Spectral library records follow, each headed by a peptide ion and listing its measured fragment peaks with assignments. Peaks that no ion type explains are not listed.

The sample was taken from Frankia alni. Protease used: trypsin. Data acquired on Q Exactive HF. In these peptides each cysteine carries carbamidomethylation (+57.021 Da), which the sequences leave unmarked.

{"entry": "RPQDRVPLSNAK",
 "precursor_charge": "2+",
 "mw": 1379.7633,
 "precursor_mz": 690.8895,
 "msms": [[129.102, 54, "y1-H2O"], [147.112, 59, "y1"], [497.246, 228, "b4"], [582.315, 66, "b10++"], [617.843, 114, "b11++"], [629.365, 134, "y6"], [653.358, 45, "b5"], [681.885, 529, "precursor-H2O++"], [682.377, 999, "precursor-NH3++"], [884.535, 217, "y8"], [1224.665, 141, "y11"]]}
Chance of being right: 0.99

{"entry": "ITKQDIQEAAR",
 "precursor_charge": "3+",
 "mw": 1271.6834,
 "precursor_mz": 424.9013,
 "msms": [[101.071, 305, "imm. Q"], [101.108, 33, "imm. K"], [102.055, 98, "imm. E"], [143.082, 43, "internal AA"], [158.092, 144, "y1-NH3"], [175.119, 552, "y1"], [187.144, 334, "a2"], [212.139, 112, "internal TK-H2O"], [215.139, 164, "b2"], [230.150, 369, "internal TK"], [244.093, 40, "internal QD"], [246.156, 229, "y2"], [257.162, 40, "internal KQ"], [278.646, 171, "y5-H2O++"], [293.662, 92, "b5++"], [300.165, 39, "y3-NH3"], [317.193, 583, "y3"], [357.176, 42, "internal QDI"], [358.206, 99, "internal TKQ"], [372.187, 142, "internal KQD"], [428.225, 53, "y4-H2O"], [446.236, 999, "y4"], [456.729, 41, "y8-H2O++"], [473.233, 145, "internal TKQD"], [485.270, 47, "internal KQDI"], [521.271, 126, "y9-NH3++"], [529.783, 347, "y9++"], [556.284, 117, "y5-H2O"], [557.269, 447, "y5-NH3"], [558.322, 116, "a5"], [568.308, 45, "b5-H2O"], [569.294, 38, "b5-NH3"], [571.302, 39, "y10-H2O++"], [571.794, 106, "y10-NH3++"], [574.294, 751, "y5"], [580.310, 316, "y10++"], [586.320, 466, "b5"], [687.379, 204, "y6"], [699.401, 96, "b6"], [785.383, 50, "y7-NH3"], [802.404, 436, "y7"], [913.437, 318, "y8-NH3"], [930.466, 599, "y8"]]}
Chance of being right: 0.99